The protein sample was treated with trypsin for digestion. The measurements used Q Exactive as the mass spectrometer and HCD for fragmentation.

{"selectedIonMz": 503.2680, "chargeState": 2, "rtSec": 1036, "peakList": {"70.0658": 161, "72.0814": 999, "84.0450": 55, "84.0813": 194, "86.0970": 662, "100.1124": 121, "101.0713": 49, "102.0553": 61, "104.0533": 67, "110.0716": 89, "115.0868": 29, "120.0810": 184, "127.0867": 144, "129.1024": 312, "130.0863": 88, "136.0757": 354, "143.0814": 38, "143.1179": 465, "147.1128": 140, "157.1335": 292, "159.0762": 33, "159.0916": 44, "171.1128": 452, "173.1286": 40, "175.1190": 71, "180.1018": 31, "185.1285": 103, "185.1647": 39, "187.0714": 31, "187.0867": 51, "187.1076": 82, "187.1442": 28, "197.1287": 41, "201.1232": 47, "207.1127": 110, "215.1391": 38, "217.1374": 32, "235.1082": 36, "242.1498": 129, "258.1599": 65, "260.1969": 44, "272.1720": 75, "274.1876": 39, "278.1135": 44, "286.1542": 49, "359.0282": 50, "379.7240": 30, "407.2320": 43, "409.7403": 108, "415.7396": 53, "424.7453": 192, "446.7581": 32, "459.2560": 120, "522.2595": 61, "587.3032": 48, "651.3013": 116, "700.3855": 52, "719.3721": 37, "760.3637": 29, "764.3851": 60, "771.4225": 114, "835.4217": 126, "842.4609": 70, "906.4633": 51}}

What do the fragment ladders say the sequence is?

The precursor appears at m/z 503.2680 with charge 2+; its neutral mass is 1004.521 Da.

y series, C-terminal residue first, counted from water plus a proton (19.018):
y1 147.1128: +128.0950 = K
y2 260.1969: +113.0841 = L/I
y3 407.2320: +147.0351 = M(+15.99)
y4 522.2595: +115.0275 = D
y5 651.3013: +129.0418 = E
y6 764.3851: +113.0838 = L/I
y7 835.4217: +71.0366 = A
y8 906.4633: +71.0416 = A
Going from the last y ion to the whole peptide (MH+): 99.07 = V

The b ions, taken from the N-terminus, build up from a proton (1.007):
b2 171.1128: +170.1055 = tentatively A + V, or G + L/I, order unknown
b3 242.1498: +71.0370 = A

The spectrum matches VAALEDM[+15.9949]LK, whose calculated mass is 1004.521 Da. Telling L from I takes more than these masses.

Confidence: near certain
Matched peaks: immonium V (72.0814) | immonium E-H2O (84.0450) | immonium K-NH3 (84.0813) | immonium L/I (86.0970) | immonium E (102.0553) | immonium M (104.0533) | int AA-CO (115.0868) | y1-H2O (129.1024) | y1-NH3 (130.0863) | int AA (143.0814) | a2 (143.1179) | y1 (147.1128) | int AL-CO (157.1335) | b2 (171.1128) | int AL (185.1285) | b3 (242.1498) | y2 (260.1969) | y3 (407.2320) | y4 (522.2595) | y5-CH4SO (587.3032) | y5 (651.3013) | y6-CH4SO (700.3855) | y6 (764.3851) | y7-CH4SO (771.4225) | y7 (835.4217) | y8-CH4SO (842.4609) | y8 (906.4633)